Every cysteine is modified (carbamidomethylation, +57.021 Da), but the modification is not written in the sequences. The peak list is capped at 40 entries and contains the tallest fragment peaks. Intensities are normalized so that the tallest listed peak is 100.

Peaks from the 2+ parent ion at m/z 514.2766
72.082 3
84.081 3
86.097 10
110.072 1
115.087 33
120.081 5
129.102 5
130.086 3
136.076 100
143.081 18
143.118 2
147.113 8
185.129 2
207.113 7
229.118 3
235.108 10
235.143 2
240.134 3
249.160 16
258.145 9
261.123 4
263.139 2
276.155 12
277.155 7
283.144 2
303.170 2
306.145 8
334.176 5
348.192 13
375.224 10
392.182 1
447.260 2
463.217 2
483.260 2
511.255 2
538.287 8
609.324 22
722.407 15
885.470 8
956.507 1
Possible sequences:
- AAYLAYVEK 0.99
Modified residues: none; Molecular formula: C49H74N10O14; Mass error: +0.0 ppm; Explained intensity: 95%; Backbone bonds with an ion: 8 of 8; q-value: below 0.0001; From protein: Zinc metalloprotease (CCNA_03619, A0A0H3CCN8); Species: Caulobacter vibrioides; Observed mass: 1026.539 Da; Order taken from the database: none
Fragment matches: 72.082 [imm. V], 84.081 [imm. K-17], 86.097 [imm. L/I], 115.087 [a2], 129.102 [y1-18], 130.086 [y1-17], 136.076 [imm. Y], 143.081 [b2], 147.113 [y1], 185.129 [internal-LA], 207.113 [internal-AY-28], 229.118 [internal-VE], 235.108 [internal-AY], 235.143 [internal-YV-28], 249.160 [internal-YL-28], 258.145 [y2-18], 263.139 [internal-YV], 276.155 [y2], 277.155 [internal-YL], 306.145 [b3], 334.176 [internal-AYV], 348.192 [internal-AYL], 375.224 [y3], 392.182 [internal-YVE], 447.260 [internal-LAYV], 463.217 [internal-AYVE], 511.255 [internal-YLAY], 538.287 [y4], 609.324 [y5], 722.407 [y6], 885.470 [y7], 956.507 [y8]

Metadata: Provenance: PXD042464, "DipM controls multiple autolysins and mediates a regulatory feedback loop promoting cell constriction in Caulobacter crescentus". This sample is of Caulobacter vibrioides origin. Conditions of this sample: strain: NA1000 derivative; material: cells; extract: anti-FLAG co-immunoprecipitation after formaldehyde crosslinking. Digestion enzyme: trypsin. The peptide ions were fragmented by HCD; the mass spectrometer was Q Exactive Plus.